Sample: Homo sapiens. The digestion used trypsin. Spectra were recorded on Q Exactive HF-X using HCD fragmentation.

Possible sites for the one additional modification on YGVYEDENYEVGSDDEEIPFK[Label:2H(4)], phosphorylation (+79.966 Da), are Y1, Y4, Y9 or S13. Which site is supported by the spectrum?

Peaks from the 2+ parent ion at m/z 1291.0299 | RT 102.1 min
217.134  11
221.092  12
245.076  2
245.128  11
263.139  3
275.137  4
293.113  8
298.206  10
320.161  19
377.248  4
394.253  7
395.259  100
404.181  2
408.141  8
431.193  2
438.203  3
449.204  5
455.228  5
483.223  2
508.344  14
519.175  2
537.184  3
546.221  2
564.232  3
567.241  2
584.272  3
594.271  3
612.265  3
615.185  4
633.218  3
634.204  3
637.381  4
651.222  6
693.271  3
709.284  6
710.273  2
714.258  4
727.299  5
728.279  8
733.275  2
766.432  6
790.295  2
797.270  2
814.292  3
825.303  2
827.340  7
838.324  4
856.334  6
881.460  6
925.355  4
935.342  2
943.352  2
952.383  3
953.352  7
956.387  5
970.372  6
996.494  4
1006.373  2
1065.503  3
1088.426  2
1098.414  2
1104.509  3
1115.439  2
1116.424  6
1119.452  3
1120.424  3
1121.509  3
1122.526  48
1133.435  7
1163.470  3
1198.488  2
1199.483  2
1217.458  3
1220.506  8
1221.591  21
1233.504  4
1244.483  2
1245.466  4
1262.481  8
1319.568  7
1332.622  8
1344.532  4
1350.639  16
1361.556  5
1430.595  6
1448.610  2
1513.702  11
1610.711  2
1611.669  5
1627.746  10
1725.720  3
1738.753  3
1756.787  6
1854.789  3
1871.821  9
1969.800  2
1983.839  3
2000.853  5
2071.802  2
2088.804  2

Result: site S13, YGVYEDENYEVGS[Phospho]DDEEIPFK[Label:2H(4)]. When tested against b9+ at 1133.435, y10+ at 1220.506 and b10+ at 1262.481, the placement at S13 holds and the placement at Y9 does not. Evidence: b9+ at 1133.435, y10+ at 1220.506 and b10+ at 1262.481. Fits S13. Does not fit Y4. b2+ at 221.092, b3+ at 320.161 and y10+ at 1220.506 will fit S13 but will not fit Y1.

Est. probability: 0.99
Explained peaks:
395.259: y3+
1122.526: y10-H3PO4+
1221.591: y11-H3PO4+
320.161: b3+
1350.639: y12-H3PO4+
508.344: y4+
221.092: b2+
1513.702: y13-H3PO4+
217.134: internal-PF-CO
245.128: internal-PF
1627.746: y14-H3PO4+
298.206: y2+
1871.821: y16-H3PO4+
1220.506: y10+
293.113: internal-YE
408.141: internal-YED
1262.481: b10+
1133.435: b9+
1319.568: y11+
953.352: b8-NH3+
766.432: y6+
1116.424: b9-NH3+
970.372: b8+
1756.787: y15-H3PO4+
856.334: b7+
881.460: y7+
1430.595: y12-H2O+
709.284: b6-H2O+
1611.669: y13+
1361.556: b11+
455.228: a4+
2000.853: y17-H3PO4+
727.299: b6+
449.204: internal-GVYE
377.248: y3-H2O+
1245.466: b10-NH3+
637.381: y5+
838.324: b7-H2O+
1344.532: b11-NH3+
996.494: y8+
537.184: internal-YEDE
263.139: internal-VY
612.265: b5+
1854.789: y15+
1725.720: y14+
1163.470: y9+
1065.503: y9-H3PO4+
952.383: b8-H2O+
584.272: a5+
245.076: internal-ED
1448.610: y12+
1115.439: b9-H2O+
483.223: b4+
1244.483: b10-H2O+
2088.804: b18-H3PO4+
1969.800: y16+